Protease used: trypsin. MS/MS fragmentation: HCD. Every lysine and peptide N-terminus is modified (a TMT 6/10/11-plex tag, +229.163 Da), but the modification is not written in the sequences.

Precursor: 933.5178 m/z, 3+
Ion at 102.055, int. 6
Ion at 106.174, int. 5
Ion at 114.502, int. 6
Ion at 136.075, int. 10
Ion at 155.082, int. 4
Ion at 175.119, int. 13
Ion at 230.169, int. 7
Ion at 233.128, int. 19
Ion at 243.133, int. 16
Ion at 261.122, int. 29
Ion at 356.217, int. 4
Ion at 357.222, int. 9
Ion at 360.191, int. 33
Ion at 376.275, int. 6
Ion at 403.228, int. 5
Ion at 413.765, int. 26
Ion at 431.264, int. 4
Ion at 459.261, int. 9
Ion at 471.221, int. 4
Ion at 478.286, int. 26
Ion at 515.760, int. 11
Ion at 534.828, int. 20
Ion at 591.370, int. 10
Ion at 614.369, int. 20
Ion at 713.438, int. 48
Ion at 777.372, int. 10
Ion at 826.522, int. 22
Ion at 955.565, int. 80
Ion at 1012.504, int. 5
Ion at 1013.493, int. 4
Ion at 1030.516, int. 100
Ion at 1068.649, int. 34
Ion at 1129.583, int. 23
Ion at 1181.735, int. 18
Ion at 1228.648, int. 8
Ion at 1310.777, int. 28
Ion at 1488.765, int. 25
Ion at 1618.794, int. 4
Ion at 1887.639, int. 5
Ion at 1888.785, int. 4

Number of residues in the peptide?
Length: 24 residues.

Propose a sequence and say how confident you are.
1) LAAEVLEIIEPYVVPGVSTGELDR	0.90

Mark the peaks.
[(175.119, "y1"), (403.228, "y3"), (777.372, "y7"), (1030.516, "y10"), (515.760, "y10²⁺"), (1129.583, "y11"), (1228.648, "y12"), (1488.765, "y14"), (614.369, "b4"), (713.438, "b5"), (826.522, "b6"), (955.565, "b7"), (1068.649, "b8"), (1181.735, "b9"), (1310.777, "b10"), (1012.504, "y10-H2O"), (1013.493, "y10-NH3"), (155.082, "int. PG"), (233.128, "int. PY-CO"), (243.133, "int. LE"), (261.122, "int. PY"), (356.217, "int. LEI"), (360.191, "int. PYV"), (459.261, "int. PYVV"), (102.055, "imm E"), (136.075, "imm Y"), (230.169, "tag ion")]

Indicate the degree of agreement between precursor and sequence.
Calculated m/z 933.5178 implies an error of 0.0 ppm.